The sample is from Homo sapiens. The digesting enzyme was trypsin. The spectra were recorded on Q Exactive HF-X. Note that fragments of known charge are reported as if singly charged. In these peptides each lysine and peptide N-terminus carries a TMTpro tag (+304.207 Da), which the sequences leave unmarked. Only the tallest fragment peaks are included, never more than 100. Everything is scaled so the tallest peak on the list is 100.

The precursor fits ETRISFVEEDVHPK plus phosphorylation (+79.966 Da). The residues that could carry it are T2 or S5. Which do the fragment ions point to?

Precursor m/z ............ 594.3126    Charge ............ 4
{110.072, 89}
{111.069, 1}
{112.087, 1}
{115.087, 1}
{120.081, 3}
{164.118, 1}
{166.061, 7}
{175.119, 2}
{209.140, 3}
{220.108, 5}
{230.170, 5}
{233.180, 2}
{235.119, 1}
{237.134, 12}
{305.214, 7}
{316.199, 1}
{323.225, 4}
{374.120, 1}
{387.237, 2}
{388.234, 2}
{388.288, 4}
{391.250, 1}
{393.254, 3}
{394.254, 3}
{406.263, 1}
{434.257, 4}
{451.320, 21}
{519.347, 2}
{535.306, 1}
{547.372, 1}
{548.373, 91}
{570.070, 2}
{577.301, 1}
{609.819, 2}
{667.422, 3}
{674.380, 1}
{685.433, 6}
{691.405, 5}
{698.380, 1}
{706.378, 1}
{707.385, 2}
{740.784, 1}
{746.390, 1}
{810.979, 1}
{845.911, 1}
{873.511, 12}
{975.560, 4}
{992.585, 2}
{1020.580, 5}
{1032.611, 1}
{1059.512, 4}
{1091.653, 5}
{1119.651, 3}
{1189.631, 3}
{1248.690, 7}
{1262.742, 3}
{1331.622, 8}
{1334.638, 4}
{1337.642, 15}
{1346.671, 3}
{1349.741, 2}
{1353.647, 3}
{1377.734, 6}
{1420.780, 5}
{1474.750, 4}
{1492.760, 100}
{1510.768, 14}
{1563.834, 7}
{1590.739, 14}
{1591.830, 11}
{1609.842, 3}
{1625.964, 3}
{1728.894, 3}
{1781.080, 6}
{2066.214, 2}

Modified at S5: ETRIS(ph)FVEEDVHPK. The modification must be on S5, not on T2, to fit b2 at 535.306 and b3 at 691.405.

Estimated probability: 99%
Ions assigned:
110.072 → imm. H
112.087 → imm. R-NH3
120.081 → imm. F
209.140 → int(VH-CO)
235.119 → int(HP)
237.134 → int(VH)
305.214 → whole tag
374.120 → int(EED)
406.263 → a1
434.257 → b1
451.320 → y1
535.306 → b2
548.373 → y2
667.422 → y3-H2O
674.380 → b3-NH3
685.433 → y3
691.405 → b3
873.511 → b5-H3PO4
1020.580 → b6-H3PO4
1119.651 → b7-H3PO4
1248.690 → b8-H3PO4
1346.671 → b8
1377.734 → b9-H3PO4
1492.760 → b10-H3PO4
1590.739 → b10
1591.830 → b11-H3PO4
1728.894 → b12-H3PO4